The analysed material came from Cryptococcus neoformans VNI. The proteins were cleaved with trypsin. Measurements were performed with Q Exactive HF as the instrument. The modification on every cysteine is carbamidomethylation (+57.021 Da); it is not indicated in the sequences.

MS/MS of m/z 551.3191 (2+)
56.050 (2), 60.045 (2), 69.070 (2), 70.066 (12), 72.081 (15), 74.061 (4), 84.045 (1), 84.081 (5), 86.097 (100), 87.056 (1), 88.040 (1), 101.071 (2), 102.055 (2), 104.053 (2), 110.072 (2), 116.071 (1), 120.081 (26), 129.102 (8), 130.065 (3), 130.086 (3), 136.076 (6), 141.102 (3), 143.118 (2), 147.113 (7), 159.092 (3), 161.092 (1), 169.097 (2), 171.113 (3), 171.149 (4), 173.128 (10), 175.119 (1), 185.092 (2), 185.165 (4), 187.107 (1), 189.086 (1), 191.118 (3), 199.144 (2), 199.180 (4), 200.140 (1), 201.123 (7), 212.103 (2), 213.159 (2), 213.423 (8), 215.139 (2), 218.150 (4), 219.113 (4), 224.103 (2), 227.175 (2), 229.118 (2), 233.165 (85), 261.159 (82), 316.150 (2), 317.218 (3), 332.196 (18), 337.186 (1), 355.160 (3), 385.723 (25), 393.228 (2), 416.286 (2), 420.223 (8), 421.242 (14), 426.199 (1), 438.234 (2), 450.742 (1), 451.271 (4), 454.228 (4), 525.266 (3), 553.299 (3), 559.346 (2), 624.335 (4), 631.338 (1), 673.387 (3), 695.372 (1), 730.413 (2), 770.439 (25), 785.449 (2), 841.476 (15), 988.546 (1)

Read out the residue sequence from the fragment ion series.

Precursor m/z 551.3191 at 2+ works out to 1100.624 Da neutral mass.

y series, reading in from the C-terminus, initial value water plus a proton (19.018):
y1 147.113: +128.095 = K
y2 218.150: +71.037 = A
y3 317.218: +99.068 = V
y4 416.286: +99.068 = V
y5 559.346: +143.060 = E(+14.02)
y6 673.387: +114.041 = N
y7 770.439: +97.052 = P
y8 841.476: +71.037 = A
y9 988.546: +147.070 = F
Step from the final y ion to the whole peptide (MH+): 113.08 = L/I

The b series goes from the N-terminus, and its starting value is a proton (1.007):
b2 261.159: +260.152 = a gap that could be F + L/I
b3 332.196: +71.037 = A

The peptide matched here is IFAPNE(+14.02)VVAK; its mass is calculated as 1100.623 Da. These steps cannot tell L from I.

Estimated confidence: strong, 90%
Assignments: immonium L/I (86.097); a2 (233.165); b2 (261.159); immonium F (120.081); y7 (770.439); y7++ (385.723); b3 (332.196); y8 (841.476); immonium V (72.081); y8++ (421.242); immonium P (70.066); y1-H2O (129.102); y1 (147.113); y2-NH3 (201.123); immonium K-NH3 (84.081); int. PNE(+14.02)VVA (624.335); int. PNE(+14.02)V (454.228); int. FA (219.113); int. VV-CO (171.149); y2 (218.150); int. PNE(+14.02)VV (553.299); y6 (673.387); int. PNE(+14.02) (355.160); y3 (317.218); int. VA (171.113); int. FA-CO (191.118); int. AP-CO (141.102); y1-NH3 (130.086); int. VV (199.144); int. VA-CO (143.118); int. AP (169.097); y5 (559.346); y4 (416.286); int. PN (212.103); immonium N (87.056); y2-H2O (200.140); y9 (988.546); int. APNE(+14.02) (426.199)